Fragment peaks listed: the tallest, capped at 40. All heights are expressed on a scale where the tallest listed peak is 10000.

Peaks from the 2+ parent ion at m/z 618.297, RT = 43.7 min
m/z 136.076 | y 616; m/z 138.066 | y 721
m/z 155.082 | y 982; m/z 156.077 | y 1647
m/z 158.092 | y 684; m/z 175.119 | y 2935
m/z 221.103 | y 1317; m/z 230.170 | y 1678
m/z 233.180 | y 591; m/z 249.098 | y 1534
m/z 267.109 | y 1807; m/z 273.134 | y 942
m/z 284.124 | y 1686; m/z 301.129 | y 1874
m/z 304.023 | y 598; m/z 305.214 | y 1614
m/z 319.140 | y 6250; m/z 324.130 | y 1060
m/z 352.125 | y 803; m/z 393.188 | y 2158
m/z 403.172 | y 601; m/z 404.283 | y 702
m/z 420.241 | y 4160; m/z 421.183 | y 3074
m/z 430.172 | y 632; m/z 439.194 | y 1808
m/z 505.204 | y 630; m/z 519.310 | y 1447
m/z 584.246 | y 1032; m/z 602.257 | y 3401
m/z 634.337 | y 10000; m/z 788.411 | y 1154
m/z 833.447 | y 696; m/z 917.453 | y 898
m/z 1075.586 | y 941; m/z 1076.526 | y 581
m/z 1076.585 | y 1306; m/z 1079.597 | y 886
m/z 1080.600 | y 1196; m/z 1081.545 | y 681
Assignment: [+304.2071]-DVDPGEHY
Assignment confidence: 99%
Molecular formula: C48[13C]7H79N11[15N]2O19
Theoretical neutral mass: 1234.5791 Da
Intensity explained: 65%
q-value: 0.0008
Protein match: Arginase-1 (Arg1, P07824)
Precursor neutral mass: 1234.579 Da
Specificity: one end was not made by the enzyme
Explained peaks:
136.076 imm(Y)
155.082 int. PG
249.098 int. EH-H2O
267.109 int. EH
284.124 int. PGE
301.129 y2-H2O
305.214 tag ion
319.140 y2
324.130 int. GEH
420.241 b1
421.183 int. PGEH
430.172 y3-H2O
505.204 y4
519.310 b2
584.246 y5-H2O
602.257 y5
634.337 b3
788.411 b5
917.453 b6

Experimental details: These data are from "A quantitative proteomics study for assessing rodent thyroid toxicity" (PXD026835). The sample was obtained from Rattus norvegicus. Experimental condition: strain: Wistar (RjHan:WI), male; material: liver; fraction: 2. The sample was digested using trypsin. Instrument: Q Exactive HF; fragmentation: HCD.